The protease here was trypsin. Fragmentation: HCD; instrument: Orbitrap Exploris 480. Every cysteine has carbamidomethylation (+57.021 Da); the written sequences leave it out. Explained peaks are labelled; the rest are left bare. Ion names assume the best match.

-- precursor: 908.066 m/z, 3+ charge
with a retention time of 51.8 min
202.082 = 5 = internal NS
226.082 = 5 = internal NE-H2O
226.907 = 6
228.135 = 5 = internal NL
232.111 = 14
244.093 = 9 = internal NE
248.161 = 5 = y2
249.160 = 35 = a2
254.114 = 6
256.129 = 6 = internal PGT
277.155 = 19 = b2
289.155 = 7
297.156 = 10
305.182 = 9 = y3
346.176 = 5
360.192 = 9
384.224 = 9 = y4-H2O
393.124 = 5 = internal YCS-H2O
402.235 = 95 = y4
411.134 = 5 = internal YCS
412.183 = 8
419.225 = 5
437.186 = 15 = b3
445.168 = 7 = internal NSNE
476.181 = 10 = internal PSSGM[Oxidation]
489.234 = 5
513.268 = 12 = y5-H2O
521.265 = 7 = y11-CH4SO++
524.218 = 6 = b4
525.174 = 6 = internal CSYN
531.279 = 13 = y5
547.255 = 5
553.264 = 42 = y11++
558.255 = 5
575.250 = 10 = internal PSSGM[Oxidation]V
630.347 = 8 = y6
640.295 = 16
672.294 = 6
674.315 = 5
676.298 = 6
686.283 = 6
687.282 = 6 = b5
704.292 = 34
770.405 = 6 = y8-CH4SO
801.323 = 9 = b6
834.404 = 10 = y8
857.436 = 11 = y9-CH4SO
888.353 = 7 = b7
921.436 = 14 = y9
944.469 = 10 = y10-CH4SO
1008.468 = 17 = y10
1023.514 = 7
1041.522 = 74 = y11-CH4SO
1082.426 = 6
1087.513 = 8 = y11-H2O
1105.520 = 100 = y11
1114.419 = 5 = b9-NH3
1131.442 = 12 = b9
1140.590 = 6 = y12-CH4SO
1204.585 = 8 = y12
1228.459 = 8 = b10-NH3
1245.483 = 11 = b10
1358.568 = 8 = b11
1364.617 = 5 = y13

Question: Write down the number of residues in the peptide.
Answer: 24 residues long.

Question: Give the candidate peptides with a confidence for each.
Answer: LYCSYNSNENLCVPSSGM[Oxidation]VEPGTK
Probability: 99%

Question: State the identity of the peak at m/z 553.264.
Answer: m/z 553.264 is due to y11++, that is, the last 11 residues (PSSGMVEPGTK), charge 2+.

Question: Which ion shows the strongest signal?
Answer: m/z 1105.520 is y11: the last 11 residues (PSSGMVEPGTK), charge 1+.